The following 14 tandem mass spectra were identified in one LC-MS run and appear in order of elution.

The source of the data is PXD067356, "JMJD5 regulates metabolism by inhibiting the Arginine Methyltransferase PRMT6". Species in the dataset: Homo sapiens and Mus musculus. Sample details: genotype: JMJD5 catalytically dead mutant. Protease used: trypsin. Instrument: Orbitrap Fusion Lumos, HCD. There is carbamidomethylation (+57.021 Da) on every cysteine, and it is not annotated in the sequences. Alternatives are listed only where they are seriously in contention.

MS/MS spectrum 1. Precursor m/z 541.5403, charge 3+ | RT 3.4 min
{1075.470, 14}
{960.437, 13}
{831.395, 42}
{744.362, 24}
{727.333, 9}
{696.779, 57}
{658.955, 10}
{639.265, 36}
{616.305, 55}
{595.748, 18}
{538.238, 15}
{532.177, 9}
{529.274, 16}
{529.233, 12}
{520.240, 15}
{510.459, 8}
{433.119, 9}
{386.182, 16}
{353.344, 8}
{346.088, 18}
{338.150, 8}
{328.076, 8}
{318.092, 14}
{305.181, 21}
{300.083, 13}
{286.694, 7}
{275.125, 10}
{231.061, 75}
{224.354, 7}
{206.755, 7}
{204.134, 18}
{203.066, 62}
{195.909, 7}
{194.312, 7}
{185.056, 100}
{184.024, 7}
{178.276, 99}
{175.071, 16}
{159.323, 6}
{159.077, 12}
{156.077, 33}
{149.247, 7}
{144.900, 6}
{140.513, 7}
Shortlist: {"DDDSDDESQSSHTGK": "firm"}
Explained peaks: 231.061 -> b2, 203.066 -> a2, 696.779 -> y13^2, 616.305 -> y6, 831.395 -> y8, 639.265 -> y12^2, 744.362 -> y7, 305.181 -> y3, 595.748 -> y11^2, 204.134 -> y2, 346.088 -> b3, 175.071 -> SS internal, 529.274 -> y5, 538.238 -> y10^2, 1075.470 -> y10, 318.092 -> a3, 960.437 -> y9, 159.077 -> TG internal, 529.233 -> y10-H2O^2, 433.119 -> b4, 727.333 -> y7-NH3, 328.076 -> b3-H2O

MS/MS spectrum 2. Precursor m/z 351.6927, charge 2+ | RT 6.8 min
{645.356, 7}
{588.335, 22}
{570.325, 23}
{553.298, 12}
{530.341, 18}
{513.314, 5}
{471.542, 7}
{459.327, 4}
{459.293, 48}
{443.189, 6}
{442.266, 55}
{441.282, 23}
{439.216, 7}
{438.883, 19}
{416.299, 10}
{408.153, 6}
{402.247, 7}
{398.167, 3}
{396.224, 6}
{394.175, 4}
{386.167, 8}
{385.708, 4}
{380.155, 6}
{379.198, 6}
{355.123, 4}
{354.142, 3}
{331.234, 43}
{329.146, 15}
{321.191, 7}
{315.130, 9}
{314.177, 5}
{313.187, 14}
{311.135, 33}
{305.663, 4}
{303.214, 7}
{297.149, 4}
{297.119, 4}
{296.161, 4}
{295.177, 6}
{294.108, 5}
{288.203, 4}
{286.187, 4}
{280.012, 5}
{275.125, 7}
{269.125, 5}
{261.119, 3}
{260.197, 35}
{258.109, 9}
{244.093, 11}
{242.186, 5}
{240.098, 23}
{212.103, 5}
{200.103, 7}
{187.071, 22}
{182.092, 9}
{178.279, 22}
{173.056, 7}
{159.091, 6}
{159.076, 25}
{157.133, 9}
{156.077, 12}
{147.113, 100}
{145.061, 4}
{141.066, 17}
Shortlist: {"GGEQAIK": "firm"}
Explained peaks: 147.113 -> y1, 442.266 -> y4-NH3, 459.293 -> y4, 331.234 -> y3, 260.197 -> y2, 311.135 -> EQA-H2O internal, 159.076 -> GE-CO internal, 240.098 -> EQ-H2O internal, 570.325 -> y5-H2O, 441.282 -> y4-H2O, 187.071 -> GE internal, 588.335 -> y5, 329.146 -> EQA internal, 313.187 -> QAI internal, 244.093 -> b3, 258.109 -> EQ internal, 315.130 -> GEQ internal, 386.167 -> GEQA internal, 200.103 -> QA internal, 645.356 -> y6, 443.189 -> b5, 242.186 -> y2-H2O, 314.177 -> y6-H2O^2, 355.123 -> b4-NH3, 297.119 -> GEQ-H2O internal, 354.142 -> b4-H2O

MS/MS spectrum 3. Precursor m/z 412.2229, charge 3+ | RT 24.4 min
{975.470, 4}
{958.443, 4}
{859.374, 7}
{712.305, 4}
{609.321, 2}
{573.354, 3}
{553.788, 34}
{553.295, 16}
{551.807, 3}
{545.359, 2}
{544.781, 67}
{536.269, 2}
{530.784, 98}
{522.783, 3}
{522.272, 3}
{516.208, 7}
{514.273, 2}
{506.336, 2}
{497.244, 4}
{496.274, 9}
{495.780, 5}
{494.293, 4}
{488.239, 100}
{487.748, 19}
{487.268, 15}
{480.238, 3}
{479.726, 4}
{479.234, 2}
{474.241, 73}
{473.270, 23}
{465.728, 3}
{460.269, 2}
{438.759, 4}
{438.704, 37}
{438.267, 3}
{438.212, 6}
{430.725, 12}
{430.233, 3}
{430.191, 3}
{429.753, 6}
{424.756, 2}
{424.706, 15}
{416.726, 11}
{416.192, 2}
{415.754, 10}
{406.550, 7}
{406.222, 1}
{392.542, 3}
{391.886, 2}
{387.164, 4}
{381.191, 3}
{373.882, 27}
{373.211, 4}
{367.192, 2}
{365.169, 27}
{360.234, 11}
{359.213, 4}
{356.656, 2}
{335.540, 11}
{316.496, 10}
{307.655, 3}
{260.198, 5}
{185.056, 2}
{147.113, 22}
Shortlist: {"DDREGRFVLK": "firm"}
Explained peaks: 488.239 -> b8^2, 544.781 -> b9^2, 438.704 -> b7^2, 365.169 -> b6^2, 373.882 -> y9^3, 147.113 -> y1, 360.234 -> y6^2, 335.540 -> y8^3, 415.754 -> y7-H2O^2, 516.208 -> b4, 859.374 -> b7-NH3, 406.550 -> prec-NH3^3, 260.198 -> y2, 958.443 -> b8-NH3, 712.305 -> b6-NH3, 494.293 -> y8-NH3^2, 975.470 -> b8, 479.726 -> b8-NH3^2, 387.164 -> b3, 430.191 -> b7-NH3^2, 551.807 -> y9-NH3^2, 460.269 -> GRFV internal, 356.656 -> b6-NH3^2, 536.269 -> b9-NH3^2, 424.756 -> y7^2, 506.336 -> y4, 479.234 -> b8-H2O^2, 406.222 -> prec-H2O^3

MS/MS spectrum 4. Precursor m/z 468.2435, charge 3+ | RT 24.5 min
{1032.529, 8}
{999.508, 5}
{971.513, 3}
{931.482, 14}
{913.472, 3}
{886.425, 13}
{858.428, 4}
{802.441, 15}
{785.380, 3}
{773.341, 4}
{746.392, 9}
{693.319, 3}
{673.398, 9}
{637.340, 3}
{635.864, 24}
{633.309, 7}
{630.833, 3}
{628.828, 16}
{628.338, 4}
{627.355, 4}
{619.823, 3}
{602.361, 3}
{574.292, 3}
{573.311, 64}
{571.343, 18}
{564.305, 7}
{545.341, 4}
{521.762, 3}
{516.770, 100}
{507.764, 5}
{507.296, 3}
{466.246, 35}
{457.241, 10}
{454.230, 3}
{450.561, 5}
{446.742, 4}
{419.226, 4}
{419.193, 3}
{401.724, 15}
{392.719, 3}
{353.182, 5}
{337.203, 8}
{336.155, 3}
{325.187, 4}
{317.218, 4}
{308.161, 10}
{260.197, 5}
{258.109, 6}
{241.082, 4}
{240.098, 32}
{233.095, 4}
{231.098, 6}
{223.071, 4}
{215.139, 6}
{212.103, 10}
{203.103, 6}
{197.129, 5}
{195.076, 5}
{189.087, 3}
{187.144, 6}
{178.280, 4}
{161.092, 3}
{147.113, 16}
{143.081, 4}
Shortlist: {"EQLTEEAREGIK": "firm"}
Explained peaks: 516.770 -> y9^2, 573.311 -> y10^2, 466.246 -> y8^2, 240.098 -> b2-H2O, 147.113 -> y1, 628.828 -> y11-NH3^2, 401.724 -> y7^2, 802.441 -> y7, 931.482 -> y8, 457.241 -> y8-H2O^2, 673.398 -> y6, 337.203 -> y6^2, 1032.529 -> y9, 564.305 -> y10-H2O^2, 187.144 -> LT-CO internal, 203.103 -> TE-CO internal, 231.098 -> TE internal, 258.109 -> b2, 215.139 -> LT internal, 197.129 -> LT-H2O internal, 507.764 -> y9-H2O^2, 353.182 -> b3-H2O, 260.197 -> y2, 317.218 -> y3, 241.082 -> b2-NH3, 628.338 -> y11-H2O^2, 392.719 -> y7-H2O^2, 637.340 -> y11^2, 454.230 -> b4-H2O, 913.472 -> y8-H2O, 602.361 -> y5

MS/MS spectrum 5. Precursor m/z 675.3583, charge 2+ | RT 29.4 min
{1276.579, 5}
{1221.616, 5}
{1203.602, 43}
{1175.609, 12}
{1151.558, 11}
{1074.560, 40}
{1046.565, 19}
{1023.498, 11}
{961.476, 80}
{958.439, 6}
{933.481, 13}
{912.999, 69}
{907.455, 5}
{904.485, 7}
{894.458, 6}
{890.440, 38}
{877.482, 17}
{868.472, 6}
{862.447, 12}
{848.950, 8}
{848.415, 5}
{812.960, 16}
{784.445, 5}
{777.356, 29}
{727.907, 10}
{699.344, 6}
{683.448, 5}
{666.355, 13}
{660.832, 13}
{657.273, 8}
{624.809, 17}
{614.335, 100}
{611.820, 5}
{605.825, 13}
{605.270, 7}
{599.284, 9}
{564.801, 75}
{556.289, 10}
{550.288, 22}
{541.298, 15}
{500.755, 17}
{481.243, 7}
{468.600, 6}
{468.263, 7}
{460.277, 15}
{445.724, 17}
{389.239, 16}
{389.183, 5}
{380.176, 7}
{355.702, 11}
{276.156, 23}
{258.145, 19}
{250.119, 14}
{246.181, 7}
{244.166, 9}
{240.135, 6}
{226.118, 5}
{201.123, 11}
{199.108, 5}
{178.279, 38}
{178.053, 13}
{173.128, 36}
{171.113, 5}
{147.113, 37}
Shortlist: {"RTSMETALALEK": "firm"}
Explained peaks: 961.476 -> b9, 1203.602 -> b11, 1074.560 -> b10, 890.440 -> b8, 147.113 -> y1, 777.356 -> b7, 276.156 -> y2, 258.145 -> y2-H2O, 1046.565 -> a10, 445.724 -> b8^2, 389.239 -> y3, 460.277 -> y4, 933.481 -> a9, 666.355 -> prec-H2O^2, 1175.609 -> a11, 862.447 -> a8, 605.270 -> b5, 380.176 -> b7-H2O^2, 481.243 -> b9^2, 389.183 -> b7^2

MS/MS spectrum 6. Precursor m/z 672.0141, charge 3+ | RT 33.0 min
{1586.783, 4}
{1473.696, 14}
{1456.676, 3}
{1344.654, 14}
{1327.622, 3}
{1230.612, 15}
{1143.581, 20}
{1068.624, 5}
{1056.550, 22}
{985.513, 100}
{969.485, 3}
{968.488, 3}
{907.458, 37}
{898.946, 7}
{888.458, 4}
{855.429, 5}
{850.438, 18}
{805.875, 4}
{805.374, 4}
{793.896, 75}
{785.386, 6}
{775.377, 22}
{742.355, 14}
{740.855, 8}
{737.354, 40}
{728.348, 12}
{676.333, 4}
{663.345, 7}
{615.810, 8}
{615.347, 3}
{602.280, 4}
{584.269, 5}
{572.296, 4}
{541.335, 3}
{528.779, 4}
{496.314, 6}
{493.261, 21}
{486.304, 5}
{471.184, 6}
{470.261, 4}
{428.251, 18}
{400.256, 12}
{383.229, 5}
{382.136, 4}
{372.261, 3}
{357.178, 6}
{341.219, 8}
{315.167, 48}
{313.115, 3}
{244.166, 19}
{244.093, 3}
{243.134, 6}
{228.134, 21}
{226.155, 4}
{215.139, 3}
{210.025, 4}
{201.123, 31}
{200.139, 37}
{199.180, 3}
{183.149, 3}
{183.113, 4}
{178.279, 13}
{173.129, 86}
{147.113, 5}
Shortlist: {"SLNIIENSSAPICENKPK": "firm"}
Explained peaks: 985.513 -> y8, 173.129 -> a2, 793.896 -> y14^2, 315.167 -> b3, 737.354 -> y13^2, 200.139 -> LN-CO internal, 907.458 -> y16^2, 201.123 -> b2, 775.377 -> y6, 1056.550 -> y9, 493.261 -> y8^2, 228.134 -> LN internal, 1143.581 -> y10, 244.166 -> y2, 428.251 -> b4, 850.438 -> y15^2, 1230.612 -> y11, 1473.696 -> y13, 742.355 -> PICENK internal, 1344.654 -> y12, 728.348 -> y13-H2O^2, 400.256 -> a4, 615.810 -> y11^2, 341.219 -> LNI internal, 898.946 -> y16-NH3^2, 243.134 -> IE internal, 357.178 -> IEN internal, 785.386 -> y14-NH3^2, 147.113 -> y1, 486.304 -> y4, 888.458 -> y7, 528.779 -> y9^2, 183.113 -> b2-H2O, 470.261 -> NIIE internal, 572.296 -> y10^2, 1586.783 -> y14, 226.155 -> y2-H2O, 215.139 -> IE-CO internal, 244.093 -> EN internal, 969.485 -> y8-NH3 M+1, 1327.622 -> y12-NH3, 968.488 -> y8-NH3, 615.347 -> y5, 541.335 -> b5, 1456.676 -> y13-NH3, 372.261 -> y3

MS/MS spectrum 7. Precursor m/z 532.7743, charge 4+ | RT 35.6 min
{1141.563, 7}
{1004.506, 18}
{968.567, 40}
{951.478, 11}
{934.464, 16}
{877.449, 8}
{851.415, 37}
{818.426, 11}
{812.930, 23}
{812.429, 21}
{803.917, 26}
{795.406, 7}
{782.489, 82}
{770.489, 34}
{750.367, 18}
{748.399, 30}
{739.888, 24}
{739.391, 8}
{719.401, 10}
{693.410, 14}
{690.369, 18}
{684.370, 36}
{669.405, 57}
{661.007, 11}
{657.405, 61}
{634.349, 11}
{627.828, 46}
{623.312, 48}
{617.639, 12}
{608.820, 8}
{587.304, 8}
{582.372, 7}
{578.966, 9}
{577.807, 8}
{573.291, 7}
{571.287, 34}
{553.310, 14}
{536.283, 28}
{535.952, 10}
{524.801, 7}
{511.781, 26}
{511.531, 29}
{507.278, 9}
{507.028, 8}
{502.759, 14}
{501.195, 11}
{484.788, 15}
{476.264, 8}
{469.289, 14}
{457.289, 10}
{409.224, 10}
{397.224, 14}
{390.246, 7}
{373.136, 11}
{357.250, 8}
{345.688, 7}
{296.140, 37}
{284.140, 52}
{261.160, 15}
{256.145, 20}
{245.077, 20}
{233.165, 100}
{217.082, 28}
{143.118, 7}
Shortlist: {"FIDEQQILHWQHYSRK": "firm"}
Explained peaks: 233.165 -> a2, 623.312 -> y14^3, 627.828 -> y9^2, 684.370 -> y10^2, 571.287 -> y8^2, 748.399 -> y11^2, 536.283 -> y4-NH3, 803.917 -> y12-NH3^2, 739.888 -> y11-NH3^2, 812.930 -> y12^2 M+1, 812.429 -> y12^2, 690.369 -> y5, 1004.506 -> y7, 934.464 -> y14^2, 261.160 -> b2, 553.310 -> y4, 502.759 -> y7^2, 661.007 -> y15^3, 818.426 -> y6, 373.136 -> DEQ internal, 501.195 -> DEQQ internal, 739.391 -> y11-H2O^2, 1141.563 -> y8, 390.246 -> y3, 345.688 -> y5^2

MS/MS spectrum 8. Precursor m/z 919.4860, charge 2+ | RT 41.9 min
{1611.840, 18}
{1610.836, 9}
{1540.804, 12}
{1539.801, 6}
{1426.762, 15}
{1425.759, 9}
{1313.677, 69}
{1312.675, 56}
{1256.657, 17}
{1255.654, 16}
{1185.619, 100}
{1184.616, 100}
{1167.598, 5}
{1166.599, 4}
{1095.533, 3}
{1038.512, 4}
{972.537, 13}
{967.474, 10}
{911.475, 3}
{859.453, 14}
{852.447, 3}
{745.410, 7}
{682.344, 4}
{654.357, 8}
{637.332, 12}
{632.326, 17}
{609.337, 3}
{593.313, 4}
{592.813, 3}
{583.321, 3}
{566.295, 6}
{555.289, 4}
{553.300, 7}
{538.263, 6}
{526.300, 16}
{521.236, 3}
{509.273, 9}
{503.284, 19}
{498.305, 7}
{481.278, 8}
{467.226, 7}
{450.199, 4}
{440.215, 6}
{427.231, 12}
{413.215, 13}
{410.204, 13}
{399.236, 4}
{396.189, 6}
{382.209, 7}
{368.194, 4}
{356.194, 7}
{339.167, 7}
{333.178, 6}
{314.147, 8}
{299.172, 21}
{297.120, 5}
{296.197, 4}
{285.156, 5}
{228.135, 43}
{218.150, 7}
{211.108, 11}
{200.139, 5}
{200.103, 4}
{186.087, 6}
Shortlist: {"VQANLGAPDINIEGLDAK": "firm"}
Explained peaks: 1185.619 -> y11 M+1, 1184.616 -> y11, 1313.677 -> y13 M+1, 1312.675 -> y13, 228.135 -> b2, 299.172 -> b3, 503.284 -> y5, 632.326 -> y6, 1256.657 -> y12 M+1, 526.300 -> b5, 1255.654 -> y12, 1426.762 -> y14 M+1, 859.453 -> y8, 972.537 -> y9, 413.215 -> b4, 427.231 -> QANL internal, 637.332 -> b7-NH3, 211.108 -> b2-NH3, 509.273 -> b5-NH3, 1425.759 -> y14, 1610.836 -> y16, 314.147 -> QAN internal, 654.357 -> b7, 498.305 -> a5, 745.410 -> y7, 218.150 -> y2, 553.300 -> PDINI internal, 356.194 -> ANLG internal, 186.087 -> AN internal, 333.178 -> y3, 440.215 -> PDIN internal, 1539.801 -> y15, 566.295 -> b6-NH3, 396.189 -> b4-NH3, 1167.598 -> y11-NH3, 200.139 -> a2, 285.156 -> NLG internal, 593.313 -> y11^2 M+1, 200.103 -> QA internal, 682.344 -> PDINIE internal, 1166.599 -> y11-H2O, 592.813 -> y11^2, 583.321 -> b6

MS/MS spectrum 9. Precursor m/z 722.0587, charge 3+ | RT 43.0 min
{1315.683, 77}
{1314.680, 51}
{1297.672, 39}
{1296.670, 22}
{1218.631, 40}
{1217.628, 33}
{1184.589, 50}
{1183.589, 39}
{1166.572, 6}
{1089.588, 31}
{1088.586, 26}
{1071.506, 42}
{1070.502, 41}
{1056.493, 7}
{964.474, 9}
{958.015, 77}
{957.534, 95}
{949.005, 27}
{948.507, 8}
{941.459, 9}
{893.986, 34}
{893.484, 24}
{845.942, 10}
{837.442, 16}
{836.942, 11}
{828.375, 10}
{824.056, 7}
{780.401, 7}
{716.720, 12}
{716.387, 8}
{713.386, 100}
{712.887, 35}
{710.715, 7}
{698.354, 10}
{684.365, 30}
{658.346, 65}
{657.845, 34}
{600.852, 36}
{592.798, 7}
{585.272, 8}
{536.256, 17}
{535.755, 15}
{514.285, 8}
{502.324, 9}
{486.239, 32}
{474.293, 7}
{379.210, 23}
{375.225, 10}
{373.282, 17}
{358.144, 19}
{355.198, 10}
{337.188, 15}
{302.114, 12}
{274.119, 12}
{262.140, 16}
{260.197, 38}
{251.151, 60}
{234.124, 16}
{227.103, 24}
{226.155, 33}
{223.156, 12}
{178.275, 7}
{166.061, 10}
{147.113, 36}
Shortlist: {"LHQLLDEDLRQTVEVLDK": "firm"}
Explained peaks: 251.151 -> b2, 600.852 -> y10^2, 147.113 -> y1, 893.986 -> y15^2 M+1, 684.365 -> y17^3, 949.005 -> y16-NH3^2, 893.484 -> y15^2, 379.210 -> b3, 262.140 -> y2, 837.442 -> y14^2 M+1, 223.156 -> a2, 716.720 -> prec-NH3^3 M+1, 836.942 -> y14^2, 845.942 -> b14^2, 375.225 -> y3, 964.474 -> b8, 948.507 -> y16-H2O^2, 716.387 -> prec-NH3^3, 780.401 -> y13^2, 474.293 -> y4
Likely co-fragmented peptide: KPEMPNMLEILK (2+, m/z 721.89): 226.155 -> b2, 260.197 -> y2, 355.198 -> b3, 373.282 -> y3, 486.239 -> b4, 502.324 -> y4, 828.375 -> b7, 941.459 -> b8, 1070.502 -> b9, 1088.586 -> y9, 1183.589 -> b10, 1217.628 -> y10, 1296.670 -> b11, 1314.680 -> y11

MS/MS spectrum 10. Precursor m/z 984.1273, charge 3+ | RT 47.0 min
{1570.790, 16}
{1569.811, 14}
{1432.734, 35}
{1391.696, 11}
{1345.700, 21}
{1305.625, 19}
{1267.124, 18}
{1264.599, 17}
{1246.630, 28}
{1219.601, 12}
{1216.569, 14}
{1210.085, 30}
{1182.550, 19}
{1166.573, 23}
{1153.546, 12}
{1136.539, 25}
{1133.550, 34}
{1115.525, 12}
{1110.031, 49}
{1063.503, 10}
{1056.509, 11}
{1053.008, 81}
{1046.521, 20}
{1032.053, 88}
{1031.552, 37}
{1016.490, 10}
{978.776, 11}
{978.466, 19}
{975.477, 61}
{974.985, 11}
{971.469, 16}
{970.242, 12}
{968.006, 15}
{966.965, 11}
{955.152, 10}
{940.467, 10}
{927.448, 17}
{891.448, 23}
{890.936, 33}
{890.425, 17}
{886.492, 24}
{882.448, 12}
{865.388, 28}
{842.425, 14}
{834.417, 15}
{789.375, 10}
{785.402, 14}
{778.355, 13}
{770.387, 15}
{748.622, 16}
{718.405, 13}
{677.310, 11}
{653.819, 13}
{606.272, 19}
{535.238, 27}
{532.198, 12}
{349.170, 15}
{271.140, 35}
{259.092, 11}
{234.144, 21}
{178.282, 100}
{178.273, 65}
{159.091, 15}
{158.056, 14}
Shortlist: {"SSENNSLNPEVMREVQSALSTAAADDSK": "firm"}
Explained peaks: 1053.008 -> y20^2, 1110.031 -> y21^2, 1210.085 -> y23^2, 865.388 -> y9, 535.238 -> y5, 1136.539 -> y12, 1166.573 -> y22^2, 234.144 -> y2, 978.466 -> y10, 606.272 -> y6, 1264.599 -> y13, 890.425 -> y17^2, 349.170 -> y3, 778.355 -> y8, 532.198 -> b5, 677.310 -> y7

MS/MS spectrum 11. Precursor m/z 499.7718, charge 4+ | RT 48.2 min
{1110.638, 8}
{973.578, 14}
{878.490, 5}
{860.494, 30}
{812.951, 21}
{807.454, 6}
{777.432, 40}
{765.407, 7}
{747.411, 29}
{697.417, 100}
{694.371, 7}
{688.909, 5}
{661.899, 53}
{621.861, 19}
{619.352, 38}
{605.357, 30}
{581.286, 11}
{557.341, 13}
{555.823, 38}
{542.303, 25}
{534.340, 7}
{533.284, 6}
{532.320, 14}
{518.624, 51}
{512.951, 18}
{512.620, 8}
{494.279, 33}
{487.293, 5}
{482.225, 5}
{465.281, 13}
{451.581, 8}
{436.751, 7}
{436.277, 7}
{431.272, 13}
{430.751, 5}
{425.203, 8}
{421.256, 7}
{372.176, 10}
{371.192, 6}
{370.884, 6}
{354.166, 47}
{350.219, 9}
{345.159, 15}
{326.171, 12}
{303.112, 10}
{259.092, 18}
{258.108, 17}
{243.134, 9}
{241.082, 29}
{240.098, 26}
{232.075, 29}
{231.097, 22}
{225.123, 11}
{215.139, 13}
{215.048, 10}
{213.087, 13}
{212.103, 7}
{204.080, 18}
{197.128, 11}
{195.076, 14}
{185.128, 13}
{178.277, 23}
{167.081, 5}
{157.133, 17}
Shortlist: {"EELACALVHILQSTGRAK": "firm"}
Explained peaks: 697.417 -> y13^2, 661.899 -> y12^2, 518.624 -> y14^3, 354.166 -> b3-H2O, 777.432 -> y14^2, 555.823 -> y10^2, 619.352 -> y6, 860.494 -> y8, 605.357 -> y11^2, 747.411 -> y7, 232.075 -> AC internal, 241.082 -> b2-H2O, 542.303 -> y15^3, 231.097 -> a2, 812.951 -> y15^2, 204.080 -> AC-CO internal, 259.092 -> b2, 157.133 -> LA-CO internal, 345.159 -> LAC internal, 973.578 -> y9, 532.320 -> y5, 215.139 -> EL-CO internal, 465.281 -> y13^3, 431.272 -> y4, 185.128 -> LA internal, 225.123 -> EL-H2O internal, 303.112 -> ACA internal, 372.176 -> b3, 350.219 -> LVH internal, 243.134 -> EL internal, 425.203 -> b4-H2O, 1110.638 -> y10, 421.256 -> ALVH internal, 370.884 -> y10^3, 430.751 -> y8^2, 487.293 -> y9^2, 688.909 -> y13-NH3^2

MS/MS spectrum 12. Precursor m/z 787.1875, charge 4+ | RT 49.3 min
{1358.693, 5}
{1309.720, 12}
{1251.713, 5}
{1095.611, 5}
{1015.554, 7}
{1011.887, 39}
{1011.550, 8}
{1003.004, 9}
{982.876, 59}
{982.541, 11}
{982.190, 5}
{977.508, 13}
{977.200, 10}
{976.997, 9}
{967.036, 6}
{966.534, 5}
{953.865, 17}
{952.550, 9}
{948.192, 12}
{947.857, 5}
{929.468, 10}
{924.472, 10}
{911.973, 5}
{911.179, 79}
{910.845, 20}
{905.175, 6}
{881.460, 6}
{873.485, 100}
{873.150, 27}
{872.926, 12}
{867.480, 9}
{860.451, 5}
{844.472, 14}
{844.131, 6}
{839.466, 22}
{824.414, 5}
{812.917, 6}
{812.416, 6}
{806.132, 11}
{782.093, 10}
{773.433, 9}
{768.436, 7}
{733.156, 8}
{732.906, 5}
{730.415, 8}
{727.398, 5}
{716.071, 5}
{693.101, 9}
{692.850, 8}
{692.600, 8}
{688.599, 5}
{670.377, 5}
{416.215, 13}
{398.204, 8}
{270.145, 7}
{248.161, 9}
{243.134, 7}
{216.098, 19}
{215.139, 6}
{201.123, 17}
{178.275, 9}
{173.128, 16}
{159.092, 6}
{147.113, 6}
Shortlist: {"LSSQISDLLTRPTPALNSGGGKLPFTFVTK": "good"}
Explained peaks: 873.150 -> y25^3, 839.466 -> y7, 910.845 -> y26^3, 201.123 -> b2, 173.128 -> a2, 416.215 -> b4, 982.541 -> y28^3, 248.161 -> y2, 867.480 -> y17^2, 952.550 -> y8, 730.415 -> y21^3, 1011.550 -> y29^3, 398.204 -> b4-H2O, 270.145 -> b3-H2O, 967.036 -> y19^2 M+1, 147.113 -> y1, 1251.713 -> y12, 966.534 -> y19^2

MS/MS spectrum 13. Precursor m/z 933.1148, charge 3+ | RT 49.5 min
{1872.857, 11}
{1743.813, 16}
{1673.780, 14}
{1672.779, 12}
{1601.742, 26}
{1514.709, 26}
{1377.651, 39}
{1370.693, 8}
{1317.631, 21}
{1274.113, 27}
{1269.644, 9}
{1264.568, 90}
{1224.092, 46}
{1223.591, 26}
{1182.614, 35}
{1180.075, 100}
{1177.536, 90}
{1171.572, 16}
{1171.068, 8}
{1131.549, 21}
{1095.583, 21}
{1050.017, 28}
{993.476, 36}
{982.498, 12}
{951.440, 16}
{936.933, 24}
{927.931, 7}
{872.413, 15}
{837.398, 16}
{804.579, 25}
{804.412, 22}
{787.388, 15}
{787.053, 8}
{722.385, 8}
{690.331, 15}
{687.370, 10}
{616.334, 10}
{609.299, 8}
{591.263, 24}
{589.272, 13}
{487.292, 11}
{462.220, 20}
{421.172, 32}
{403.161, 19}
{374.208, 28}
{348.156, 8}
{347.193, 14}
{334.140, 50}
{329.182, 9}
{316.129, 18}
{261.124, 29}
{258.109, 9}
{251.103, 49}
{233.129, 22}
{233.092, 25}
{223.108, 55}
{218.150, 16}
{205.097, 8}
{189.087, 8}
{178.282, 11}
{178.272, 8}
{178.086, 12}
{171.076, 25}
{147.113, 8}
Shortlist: {"YSTSPYLLEAASHLSPENFVEDEAK": "firm"}
Explained peaks: 1180.075 -> y21^2, 1177.536 -> y10, 1264.568 -> y11, 223.108 -> a2, 334.140 -> b3-H2O, 251.103 -> b2, 1224.092 -> y22^2 M+1, 1377.651 -> y12, 993.476 -> y18^2, 421.172 -> b4-H2O, 261.124 -> PY internal, 1050.017 -> y19^2, 374.208 -> PYL internal, 1274.113 -> y23^2, 1223.591 -> y22^2, 1601.742 -> y14, 1514.709 -> y13, 171.076 -> ST-H2O internal, 233.092 -> b2-H2O, 936.933 -> y17^2, 591.263 -> y5, 233.129 -> PY-CO internal, 1131.549 -> y20^2, 1317.631 -> y24^2, 462.220 -> y4, 218.150 -> y2, 1743.813 -> y16, 951.440 -> y8, 837.398 -> y7, 1171.572 -> y21-NH3^2, 872.413 -> y16^2, 690.331 -> y6, 347.193 -> y3, 1673.780 -> y15 M+1, 589.272 -> y10^2, 1672.779 -> y15, 1872.857 -> y17, 487.292 -> PYLL internal, 687.370 -> PYLLEA internal, 616.334 -> PYLLE internal, 329.182 -> y3-H2O, 348.156 -> SPY internal, 147.113 -> y1, 1171.068 -> y21-H2O^2, 189.087 -> ST internal, 927.931 -> y17-H2O^2

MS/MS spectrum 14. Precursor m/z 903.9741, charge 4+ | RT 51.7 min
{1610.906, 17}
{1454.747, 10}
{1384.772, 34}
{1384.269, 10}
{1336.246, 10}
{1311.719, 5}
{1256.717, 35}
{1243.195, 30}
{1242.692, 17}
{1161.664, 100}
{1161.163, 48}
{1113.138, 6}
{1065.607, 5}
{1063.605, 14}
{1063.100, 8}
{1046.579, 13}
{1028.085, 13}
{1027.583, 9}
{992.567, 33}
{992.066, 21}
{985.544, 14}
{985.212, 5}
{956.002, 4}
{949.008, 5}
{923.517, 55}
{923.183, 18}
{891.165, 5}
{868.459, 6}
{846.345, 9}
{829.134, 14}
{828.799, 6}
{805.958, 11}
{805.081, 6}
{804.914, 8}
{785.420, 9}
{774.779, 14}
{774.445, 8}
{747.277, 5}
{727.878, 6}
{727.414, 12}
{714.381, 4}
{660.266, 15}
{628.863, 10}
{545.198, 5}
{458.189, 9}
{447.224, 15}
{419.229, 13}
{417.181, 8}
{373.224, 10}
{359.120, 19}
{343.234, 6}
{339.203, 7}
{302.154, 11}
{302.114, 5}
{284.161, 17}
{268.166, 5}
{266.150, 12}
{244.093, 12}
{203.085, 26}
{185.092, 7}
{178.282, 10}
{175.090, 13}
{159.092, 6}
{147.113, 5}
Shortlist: {"MAVDQDWPSVYPVAAPFKPSAVPLPVRMGYPVK": "firm"}
Explained peaks: 1161.664 -> y22^2 M+1, 923.517 -> y26^3 M+1, 1161.163 -> y22^2, 1256.717 -> y11, 992.567 -> y18^2 M+1, 1243.195 -> y23^2 M+1, 203.085 -> b2, 992.066 -> y18^2, 359.120 -> DQD internal, 923.183 -> y26^3, 1610.906 -> y15, 1242.692 -> y23^2, 284.161 -> y7^3, 660.266 -> b6, 447.224 -> PSVY internal, 985.544 -> y27^3 M+1, 829.134 -> y23^3 M+1, 774.779 -> y22^3 M+1, 1063.605 -> y20^2 M+1, 175.090 -> a2, 1046.579 -> y9, 1028.085 -> y19^2 M+1, 805.958 -> y15^2, 302.154 -> b3, 373.224 -> PFK internal, 628.863 -> y11^2, 1384.269 -> y26^2, 1027.583 -> y19^2, 846.345 -> b7, 458.189 -> VDQD internal, 774.445 -> y22^3, 417.181 -> b4, 1063.100 -> y20^2, 339.203 -> PVAA internal, 828.799 -> y23^3, 159.092 -> imm(W), 343.234 -> y3, 985.212 -> y27^3, 268.166 -> PVA internal, 147.113 -> y1, 545.198 -> DQDW internal